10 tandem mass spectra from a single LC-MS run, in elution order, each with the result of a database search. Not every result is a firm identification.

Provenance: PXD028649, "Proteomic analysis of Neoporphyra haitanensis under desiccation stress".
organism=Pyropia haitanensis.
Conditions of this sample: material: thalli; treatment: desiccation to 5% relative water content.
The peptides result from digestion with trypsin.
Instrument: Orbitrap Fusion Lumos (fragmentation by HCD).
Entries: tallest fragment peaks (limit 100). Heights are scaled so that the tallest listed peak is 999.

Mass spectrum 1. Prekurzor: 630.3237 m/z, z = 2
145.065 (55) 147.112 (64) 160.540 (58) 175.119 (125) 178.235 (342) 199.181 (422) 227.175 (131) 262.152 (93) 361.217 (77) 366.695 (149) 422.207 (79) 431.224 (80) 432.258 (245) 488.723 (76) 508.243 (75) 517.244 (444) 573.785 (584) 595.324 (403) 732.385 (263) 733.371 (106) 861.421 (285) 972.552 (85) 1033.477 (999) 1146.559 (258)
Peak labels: 175.119 -> y1 +R; 262.152 -> y2 +S; 361.217 -> y3 +V; 432.258 -> y4 +A; 595.324 -> y5 +Y; 732.385 -> y6 +H; 366.695 -> y6++; 861.421 -> y7 +E; 488.723 -> y8++ +D; 1033.477 -> y9 +G; 517.244 -> y9++; 1146.559 -> y10 +L; 573.785 -> y10++; 227.175 -> b2 +IL; 422.207 -> y7-H2O++; 508.243 -> y9-H2O++; 199.181 -> a2
Best hit: ILGDEHYAVSR
Reliability: 99%
Modified residues: none
Chemical formula: C55H86N16O18
Precursor mass error: +1.8 ppm
Order taken from the database: none

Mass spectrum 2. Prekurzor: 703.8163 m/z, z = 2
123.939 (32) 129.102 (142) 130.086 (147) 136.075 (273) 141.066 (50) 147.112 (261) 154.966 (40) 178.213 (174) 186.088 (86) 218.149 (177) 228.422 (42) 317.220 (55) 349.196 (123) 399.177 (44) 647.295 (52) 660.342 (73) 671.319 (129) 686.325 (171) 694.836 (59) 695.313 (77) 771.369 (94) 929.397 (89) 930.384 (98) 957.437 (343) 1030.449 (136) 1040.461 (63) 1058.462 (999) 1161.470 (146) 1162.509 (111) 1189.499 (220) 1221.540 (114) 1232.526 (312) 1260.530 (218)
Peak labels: 147.112 -> y1 +K; 218.149 -> y2 +A; 1221.540 -> y11; 186.088 -> b3 +GGA; 1189.499 -> b12; 1260.530 -> b13 +A; 129.102 -> y1-H2O; 130.086 -> y1-NH3; 1232.526 -> a13; 695.313 -> precursor-NH3++
Best hit: GGAFTGELSAEM[+15.9949]AK plus a sodium ion in place of a proton (+21.982 Da), site not determined
Reliability: 30%
Also possible: another sequence or form (prob. 70%)

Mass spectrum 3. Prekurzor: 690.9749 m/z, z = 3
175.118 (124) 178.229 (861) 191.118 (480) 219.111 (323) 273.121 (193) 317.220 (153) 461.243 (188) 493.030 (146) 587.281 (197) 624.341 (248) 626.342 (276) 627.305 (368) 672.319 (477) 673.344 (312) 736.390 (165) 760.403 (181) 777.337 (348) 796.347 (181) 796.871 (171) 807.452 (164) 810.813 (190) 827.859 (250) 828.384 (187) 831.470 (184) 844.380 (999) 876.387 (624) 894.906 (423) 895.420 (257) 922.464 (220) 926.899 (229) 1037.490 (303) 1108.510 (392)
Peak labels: 175.118 -> y1 +R; 461.243 -> y4 +TAN; 777.337 -> y13++; 827.859 -> y14++ +T; 876.387 -> y15++ +P; 926.899 -> y16++ +T; 219.111 -> b2 +AF; 844.380 -> y15-CH4SO++; 894.906 -> y16-CH4SO++; 191.118 -> a2
Best hit: AFTPTQSEETYSM[+15.9949]VTANR + a sodium ion in place of a proton (+21.982 Da) (site open)
Reliability: 40%
Also possible: another sequence or form (prob. 60%)

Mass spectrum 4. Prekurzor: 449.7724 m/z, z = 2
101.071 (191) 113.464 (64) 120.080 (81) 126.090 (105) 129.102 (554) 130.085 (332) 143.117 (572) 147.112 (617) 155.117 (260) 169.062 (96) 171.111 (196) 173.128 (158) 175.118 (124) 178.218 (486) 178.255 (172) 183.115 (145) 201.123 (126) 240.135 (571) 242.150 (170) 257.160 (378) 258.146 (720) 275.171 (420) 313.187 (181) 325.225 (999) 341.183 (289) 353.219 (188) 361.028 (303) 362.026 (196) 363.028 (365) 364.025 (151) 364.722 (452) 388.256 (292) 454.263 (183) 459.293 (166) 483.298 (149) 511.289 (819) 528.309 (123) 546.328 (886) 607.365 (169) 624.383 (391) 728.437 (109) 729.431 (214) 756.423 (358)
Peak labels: 147.112 -> y1 +K; 275.171 -> y2 +Q; 388.256 -> y3 +I; 459.293 -> y4 +A; 546.328 -> y5 +S; 728.437 -> y7 +S[-18.0106]L; 364.722 -> y7++; 171.111 -> b2 +GL; 240.135 -> b3 +S[-18.0106]; 353.219 -> b4 +L; 511.289 -> b6 +SA; 624.383 -> b7 +I; 129.102 -> y1-H2O; 130.085 -> y1-NH3; 257.160 -> y2-H2O; 258.146 -> y2-NH3; 528.309 -> y5-H2O; 143.117 -> a2; 325.225 -> a4; 155.117 -> int(LS[-18.0106]-CO); 173.128 -> int(LS-CO); 183.115 -> int(LS[-18.0106]); 201.123 -> int(LS); 242.150 -> int(IQ); 313.187 -> int(AIQ); 341.183 -> int(S[-18.0106]LSA); 101.071 -> Q immonium
Best hit: GLS[-18.0106]LSAIQK
Reliability: 80%
Also possible: GLSLS[-18.0106]AIQK (prob. 10%)
Too few site-determining ions to place the modification firmly.

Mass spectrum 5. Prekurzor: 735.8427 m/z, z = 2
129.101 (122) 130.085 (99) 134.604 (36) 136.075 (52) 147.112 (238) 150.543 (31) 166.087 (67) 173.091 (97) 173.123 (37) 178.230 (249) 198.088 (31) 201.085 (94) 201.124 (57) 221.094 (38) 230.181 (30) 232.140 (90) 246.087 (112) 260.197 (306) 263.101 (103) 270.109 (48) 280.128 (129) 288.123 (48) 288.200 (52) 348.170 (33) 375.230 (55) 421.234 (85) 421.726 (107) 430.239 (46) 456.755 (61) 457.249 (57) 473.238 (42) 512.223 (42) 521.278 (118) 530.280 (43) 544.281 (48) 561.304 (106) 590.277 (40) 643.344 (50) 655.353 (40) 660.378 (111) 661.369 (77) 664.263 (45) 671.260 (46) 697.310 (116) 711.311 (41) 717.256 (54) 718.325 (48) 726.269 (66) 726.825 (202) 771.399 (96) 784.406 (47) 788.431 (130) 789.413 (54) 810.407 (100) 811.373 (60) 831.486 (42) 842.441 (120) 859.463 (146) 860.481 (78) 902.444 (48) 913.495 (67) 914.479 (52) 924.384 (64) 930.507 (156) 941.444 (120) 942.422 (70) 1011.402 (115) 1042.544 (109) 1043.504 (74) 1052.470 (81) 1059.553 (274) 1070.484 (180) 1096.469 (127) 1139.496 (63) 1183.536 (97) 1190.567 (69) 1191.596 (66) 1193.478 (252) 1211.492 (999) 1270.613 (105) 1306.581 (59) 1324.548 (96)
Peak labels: 147.112 -> y1 +K; 260.197 -> y2 +I; 375.230 -> y3 +D; 512.223 -> y4 +D[+21.9819]; 697.310 -> y6 +GQ; 810.407 -> y7 +L; 941.444 -> y8 +M; 1070.484 -> y9 +E; 1270.613 -> y11 +SL; 201.085 -> b2 +EA; 288.123 -> b3 +S; 1096.469 -> b10; 1211.492 -> b11 +D; 1324.548 -> b12 +I; 129.101 -> y1-H2O; 130.085 -> y1-NH3; 1052.470 -> y9-H2O; 270.109 -> b3-H2O; 942.422 -> b9-NH3; 1193.478 -> b11-H2O; 1306.581 -> b12-H2O; 173.091 -> a2; 726.825 -> precursor-H2O++; 201.124 -> int(SL)
Best hit: EASLEMLGQDDIK + a sodium ion in place of a proton (+21.982 Da) (site open)
Reliability: 90%

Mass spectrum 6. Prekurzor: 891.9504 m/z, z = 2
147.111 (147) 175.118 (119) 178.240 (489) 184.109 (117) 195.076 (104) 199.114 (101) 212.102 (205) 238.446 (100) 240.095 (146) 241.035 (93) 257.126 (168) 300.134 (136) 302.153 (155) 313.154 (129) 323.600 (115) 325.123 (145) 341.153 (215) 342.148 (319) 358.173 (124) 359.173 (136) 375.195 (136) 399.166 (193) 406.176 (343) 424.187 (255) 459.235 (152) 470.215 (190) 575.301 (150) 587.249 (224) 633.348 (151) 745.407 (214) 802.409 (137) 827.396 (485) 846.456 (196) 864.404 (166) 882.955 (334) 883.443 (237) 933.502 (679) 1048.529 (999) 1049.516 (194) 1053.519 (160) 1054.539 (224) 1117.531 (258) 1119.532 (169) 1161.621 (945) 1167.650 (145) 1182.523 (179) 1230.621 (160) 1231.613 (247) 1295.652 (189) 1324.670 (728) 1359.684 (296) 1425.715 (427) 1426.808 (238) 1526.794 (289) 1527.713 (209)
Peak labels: 175.118 -> y1 +R; 745.407 -> y7; 846.456 -> y8 +T; 933.502 -> y9 +S; 1048.529 -> y10 +D; 1161.621 -> y11 +L; 1324.670 -> y12 +Y; 1425.715 -> y13 +T; 1526.794 -> y14 +T; 257.126 -> b3 +QGA; 358.173 -> b4 +T; 240.095 -> b3-NH3; 882.955 -> precursor-H2O++; 883.443 -> precursor-NH3++
Best hit: QGATTYLDSTGVLSAE[+14.0157]R
Reliability: 60%
Also possible: another sequence or form (prob. 40%)

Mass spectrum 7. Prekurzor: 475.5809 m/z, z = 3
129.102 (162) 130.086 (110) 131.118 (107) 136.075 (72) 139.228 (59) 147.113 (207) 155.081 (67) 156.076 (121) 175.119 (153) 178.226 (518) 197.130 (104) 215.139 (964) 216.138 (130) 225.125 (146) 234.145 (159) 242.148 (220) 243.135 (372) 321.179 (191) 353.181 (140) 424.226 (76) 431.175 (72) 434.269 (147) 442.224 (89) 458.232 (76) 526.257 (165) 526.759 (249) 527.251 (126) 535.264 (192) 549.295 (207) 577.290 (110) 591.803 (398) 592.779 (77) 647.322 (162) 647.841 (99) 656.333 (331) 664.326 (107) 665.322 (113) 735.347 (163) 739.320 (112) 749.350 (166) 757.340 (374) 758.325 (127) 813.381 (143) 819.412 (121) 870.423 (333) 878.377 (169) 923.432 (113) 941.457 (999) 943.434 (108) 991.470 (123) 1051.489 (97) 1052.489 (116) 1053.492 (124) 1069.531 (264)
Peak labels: 147.113 -> y1 +K; 234.145 -> y2 +S; 321.179 -> y3 +S; 434.269 -> y4 +I; 549.295 -> y5 +D; 757.340 -> y7 +AD[+21.9819]; 870.423 -> y8 +I; 941.457 -> y9 +A; 1069.531 -> y10 +Q; 535.264 -> y10++; 591.803 -> y11++ +I; 656.333 -> y12++ +E; 243.135 -> b2 +LE; 991.470 -> b9; 129.102 -> y1-H2O; 130.086 -> y1-NH3; 216.138 -> y2-H2O; 739.320 -> y7-H2O; 923.432 -> y9-H2O; 1051.489 -> y10-H2O; 1052.489 -> y10-NH3; 526.257 -> y10-H2O++; 526.759 -> y10-NH3++; 647.322 -> y12-H2O++; 225.125 -> b2-H2O; 215.139 -> a2; 1053.492 -> y10-NH3 isotope
Best hit: LEIQAIADDISSK plus a sodium ion in place of a proton (+21.982 Da), site not determined
Reliability: 90%

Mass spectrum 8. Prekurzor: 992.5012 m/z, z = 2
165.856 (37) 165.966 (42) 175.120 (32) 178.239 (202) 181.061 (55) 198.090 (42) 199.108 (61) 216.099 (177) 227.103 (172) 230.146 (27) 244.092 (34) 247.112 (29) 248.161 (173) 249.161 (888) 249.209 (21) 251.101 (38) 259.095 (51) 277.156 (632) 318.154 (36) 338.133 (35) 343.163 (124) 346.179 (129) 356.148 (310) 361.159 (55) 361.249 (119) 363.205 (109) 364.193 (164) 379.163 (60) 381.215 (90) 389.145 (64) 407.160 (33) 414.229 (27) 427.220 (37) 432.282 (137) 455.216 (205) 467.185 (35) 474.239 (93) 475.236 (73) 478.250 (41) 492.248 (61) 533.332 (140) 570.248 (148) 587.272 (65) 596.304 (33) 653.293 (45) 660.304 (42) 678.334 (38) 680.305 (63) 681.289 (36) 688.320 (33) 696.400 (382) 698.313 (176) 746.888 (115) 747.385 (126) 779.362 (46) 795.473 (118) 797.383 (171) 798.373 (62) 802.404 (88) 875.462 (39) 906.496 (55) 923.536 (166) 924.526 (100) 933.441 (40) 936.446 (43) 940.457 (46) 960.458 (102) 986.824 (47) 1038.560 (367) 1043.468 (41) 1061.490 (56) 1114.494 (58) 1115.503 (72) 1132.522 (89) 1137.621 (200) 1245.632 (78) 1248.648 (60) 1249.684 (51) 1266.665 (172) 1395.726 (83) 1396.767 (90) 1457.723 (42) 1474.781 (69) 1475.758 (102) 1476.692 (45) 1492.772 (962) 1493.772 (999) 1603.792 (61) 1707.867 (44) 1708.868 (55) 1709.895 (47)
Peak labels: none
Best hit: unknown

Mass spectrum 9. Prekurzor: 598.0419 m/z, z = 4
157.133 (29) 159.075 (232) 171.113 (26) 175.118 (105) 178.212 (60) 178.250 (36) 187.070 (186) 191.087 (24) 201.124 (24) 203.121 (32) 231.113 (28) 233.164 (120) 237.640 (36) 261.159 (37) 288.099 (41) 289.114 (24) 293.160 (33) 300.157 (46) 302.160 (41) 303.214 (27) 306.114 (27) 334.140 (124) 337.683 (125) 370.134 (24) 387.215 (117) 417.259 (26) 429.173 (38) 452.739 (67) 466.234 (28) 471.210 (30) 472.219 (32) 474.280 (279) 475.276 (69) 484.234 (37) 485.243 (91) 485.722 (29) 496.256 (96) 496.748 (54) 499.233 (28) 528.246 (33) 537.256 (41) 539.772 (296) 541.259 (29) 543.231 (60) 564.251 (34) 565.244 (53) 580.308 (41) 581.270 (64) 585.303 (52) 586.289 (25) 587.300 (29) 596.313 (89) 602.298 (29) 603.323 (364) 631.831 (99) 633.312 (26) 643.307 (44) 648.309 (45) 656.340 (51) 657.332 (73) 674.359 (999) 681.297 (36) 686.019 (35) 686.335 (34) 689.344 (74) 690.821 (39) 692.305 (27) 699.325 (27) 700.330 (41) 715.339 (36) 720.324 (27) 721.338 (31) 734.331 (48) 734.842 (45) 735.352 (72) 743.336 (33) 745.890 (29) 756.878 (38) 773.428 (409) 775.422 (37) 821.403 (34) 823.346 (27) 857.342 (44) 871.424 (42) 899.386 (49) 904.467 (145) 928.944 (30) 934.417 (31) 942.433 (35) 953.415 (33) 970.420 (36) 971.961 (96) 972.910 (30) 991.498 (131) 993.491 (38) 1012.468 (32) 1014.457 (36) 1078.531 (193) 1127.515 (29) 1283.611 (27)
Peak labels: none
Best hit: unidentified

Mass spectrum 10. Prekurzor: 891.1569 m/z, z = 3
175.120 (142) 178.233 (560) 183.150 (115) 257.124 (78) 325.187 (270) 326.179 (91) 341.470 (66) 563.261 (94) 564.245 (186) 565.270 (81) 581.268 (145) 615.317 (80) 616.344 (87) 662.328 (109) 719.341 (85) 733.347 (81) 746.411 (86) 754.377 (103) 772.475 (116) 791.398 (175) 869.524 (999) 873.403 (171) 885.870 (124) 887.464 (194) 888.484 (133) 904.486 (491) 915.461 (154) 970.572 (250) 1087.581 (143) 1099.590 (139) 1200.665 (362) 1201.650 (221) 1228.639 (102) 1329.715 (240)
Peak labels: 175.120 -> y1 +R; 772.475 -> y8; 869.524 -> y9 +P; 970.572 -> y10 +T; 1099.590 -> y11 +E; 1200.665 -> y12 +T; 1329.715 -> y13 +E; 581.268 -> b5; 791.398 -> b7 +PL; 904.486 -> b8 +L; 563.261 -> b5-H2O; 564.245 -> b5-NH3; 887.464 -> b8-NH3; 325.187 -> int(PLN)
Best hit: QSLHDPLLPLNIETETPGGVVATLR selected as M+1
Reliability: 90%
Modified residues: none
Chemical formula: C118H196N32O38
Order taken from the database: Q1-D5, P6-L7, P9-I12, G18-L24